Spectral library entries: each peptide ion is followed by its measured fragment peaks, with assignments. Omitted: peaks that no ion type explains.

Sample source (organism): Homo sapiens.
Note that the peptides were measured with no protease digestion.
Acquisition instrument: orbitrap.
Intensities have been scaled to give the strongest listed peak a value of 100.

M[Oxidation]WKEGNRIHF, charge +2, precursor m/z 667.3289
110.07 ... 72 imm. H
120.08 ... 55 imm. F
270.12 ... 8 b2-64
303.15 ... 30 y2
306.13 ... 70 a2
334.12 ... 12 b2
500.77 ... 31 y8^2
527.26 ... 9 b4-64
593.80 ... 50 y9^2
635.33 ... 76 prec-64^2
658.81 ... 11 prec-17^2
743.40 ... 53 y6
854.43 ... 13 y7-18
872.44 ... 100 y7
1000.53 ... 84 y8
1003.52 ... 8 a8
1031.51 ... 8 b8
1168.58 ... 52 b9
1186.60 ... 11 y9
Assignment confidence: 99%